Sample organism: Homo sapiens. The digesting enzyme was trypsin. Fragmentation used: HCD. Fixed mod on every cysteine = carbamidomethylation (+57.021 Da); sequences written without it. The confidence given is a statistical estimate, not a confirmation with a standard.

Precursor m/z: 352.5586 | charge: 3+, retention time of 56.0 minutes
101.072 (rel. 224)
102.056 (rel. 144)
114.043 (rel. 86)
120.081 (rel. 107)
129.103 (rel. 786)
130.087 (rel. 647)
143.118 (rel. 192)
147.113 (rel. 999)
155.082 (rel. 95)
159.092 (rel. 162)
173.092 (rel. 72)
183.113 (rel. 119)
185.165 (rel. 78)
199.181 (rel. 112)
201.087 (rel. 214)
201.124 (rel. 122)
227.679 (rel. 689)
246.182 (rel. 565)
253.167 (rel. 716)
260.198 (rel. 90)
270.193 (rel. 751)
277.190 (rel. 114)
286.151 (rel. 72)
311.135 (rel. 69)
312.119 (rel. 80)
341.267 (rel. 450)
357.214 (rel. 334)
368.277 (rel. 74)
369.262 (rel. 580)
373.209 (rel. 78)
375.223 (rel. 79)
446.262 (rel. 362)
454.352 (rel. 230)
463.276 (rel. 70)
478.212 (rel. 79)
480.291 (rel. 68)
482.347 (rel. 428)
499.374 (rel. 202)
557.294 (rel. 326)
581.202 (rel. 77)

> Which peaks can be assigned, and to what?
147.11	y1
129.10	y1-H2O
270.19	b2
253.17	b2-NH3
130.09	y1-NH3
369.26	b3
246.18	y2
341.27	a3
482.35	b4
446.26	y4
357.21	y3-H2O
557.29	y5-NH3
454.35	a4
101.07	imm Q
201.09	int AE
102.06	imm E
375.22	y3
173.09	int AE-CO
463.28	y8-NH3++

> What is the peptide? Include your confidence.
LRVLQAEVK (prob. 0.99)

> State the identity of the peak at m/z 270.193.
m/z 270.193 is labelled b2, which refers to the first 2 residues (LR), charge 1+.

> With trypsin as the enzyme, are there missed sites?
Total missed: 1 (after R2).